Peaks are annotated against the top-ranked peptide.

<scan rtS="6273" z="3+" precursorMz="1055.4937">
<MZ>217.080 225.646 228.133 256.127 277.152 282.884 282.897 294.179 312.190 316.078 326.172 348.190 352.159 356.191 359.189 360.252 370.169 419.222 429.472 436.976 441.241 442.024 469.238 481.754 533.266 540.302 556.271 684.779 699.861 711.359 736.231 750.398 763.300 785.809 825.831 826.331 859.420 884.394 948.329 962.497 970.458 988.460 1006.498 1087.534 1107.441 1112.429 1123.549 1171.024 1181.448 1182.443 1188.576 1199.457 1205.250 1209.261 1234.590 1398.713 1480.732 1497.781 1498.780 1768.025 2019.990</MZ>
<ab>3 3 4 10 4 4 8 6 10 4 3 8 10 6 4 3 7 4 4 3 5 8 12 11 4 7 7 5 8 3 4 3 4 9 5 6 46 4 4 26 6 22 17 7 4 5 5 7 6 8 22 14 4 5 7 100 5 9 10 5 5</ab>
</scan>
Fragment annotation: [(419.222, "y4"), (533.266, "y5 +N"), (859.420, "y8 +PTQ"), (988.460, "y9 +E"), (1087.534, "y10 +V"), (1188.576, "y11 +T"), (1398.713, "y13 +PI"), (699.861, "y13++"), (1497.781, "y14 +V"), (763.300, "b7"), (1112.429, "b10 +SDF"), (1199.457, "b11 +S"), (970.458, "y9-H2O"), (948.329, "b9-NH3"), (1181.448, "b11-H2O"), (1182.443, "b11-NH3"), (825.831, "b16-NH3++"), (256.127, "internal SPA"), (294.179, "internal PIT-H2O"), (312.190, "internal PIT"), (370.169, "internal PASN"), (469.238, "internal PASNV"), (540.302, "internal PITVE"), (826.331, "b16-NH3++ isotope"), (1498.780, "y14 isotope")]
What it could be: {"QMSGR[Deamidated]SDSDFSPASNVVPITVEPTQNSANK": 0.70, "Q[Deamidated]MSGRSDSDFSPASNVVPITVEPTQNSANK": 0.15}
Protein: RAB11a, member RAS oncogene family, like (rab11al, A0A671W8A7)
Location: 180-209
Organism: Sparus aurata
Measured neutral mass: 3163.459 Da

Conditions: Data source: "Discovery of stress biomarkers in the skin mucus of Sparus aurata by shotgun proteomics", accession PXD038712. The sample material stems from Sparus aurata. The sample: material: skin mucus; treatment: hypoxia. Enzymatic digestion was performed using trypsin. These spectra were measured on Q Exactive.